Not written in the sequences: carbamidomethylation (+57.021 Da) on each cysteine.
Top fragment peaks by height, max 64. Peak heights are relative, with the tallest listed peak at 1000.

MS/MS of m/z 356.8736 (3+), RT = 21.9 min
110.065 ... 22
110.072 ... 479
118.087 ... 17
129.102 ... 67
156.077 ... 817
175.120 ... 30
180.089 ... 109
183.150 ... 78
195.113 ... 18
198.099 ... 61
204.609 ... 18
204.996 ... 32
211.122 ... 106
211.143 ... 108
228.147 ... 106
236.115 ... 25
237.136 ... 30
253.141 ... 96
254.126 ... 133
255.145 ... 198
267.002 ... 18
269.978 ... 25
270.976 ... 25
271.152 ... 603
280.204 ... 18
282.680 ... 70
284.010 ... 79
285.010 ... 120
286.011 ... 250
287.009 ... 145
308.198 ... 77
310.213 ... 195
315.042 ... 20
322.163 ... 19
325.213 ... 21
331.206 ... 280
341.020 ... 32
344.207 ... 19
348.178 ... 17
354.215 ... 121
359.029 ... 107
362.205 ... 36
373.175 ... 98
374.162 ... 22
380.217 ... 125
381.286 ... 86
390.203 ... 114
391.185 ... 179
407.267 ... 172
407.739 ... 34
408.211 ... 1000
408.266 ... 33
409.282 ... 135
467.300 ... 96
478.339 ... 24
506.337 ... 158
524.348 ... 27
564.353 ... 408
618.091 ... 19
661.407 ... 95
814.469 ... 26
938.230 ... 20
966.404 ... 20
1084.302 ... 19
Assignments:
- 156.08: y1
- 255.15: y2
- 354.22: y3
- 467.30: y4
- 564.35: y5
- 282.68: y5 2+
- 661.41: y6
- 331.21: y6 2+
- 271.15: b2
- 408.21: b3
- 204.61: b3 2+
- 814.47: b7
- 407.74: b7 2+
- 237.14: y2-H2O
- 253.14: b2-H2O
- 254.13: b2-NH3
- 390.20: b3-H2O
- 391.19: b3-NH3
- 380.22: a3
- 183.15: internal-PI-CO
- 195.11: internal-PP
- 211.14: internal-PI
- 308.20: internal-PPI
- 310.21: internal-PIV
- 407.27: internal-PPIV
- 409.28: internal-PIVV
- 506.34: internal-PPIVV
- 110.07: Imm-H
ID: NRHPPIVVH - 99%
Chemical formula: C48H77N17O11
Precursor mass error: +0.1 ppm
Backbone bonds with an ion: 7 of 8
Protein's organism: Homo sapiens
Order not fixed by the main ion series: N1-R2

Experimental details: The sample comes from Homo sapiens. Fragmented by HCD.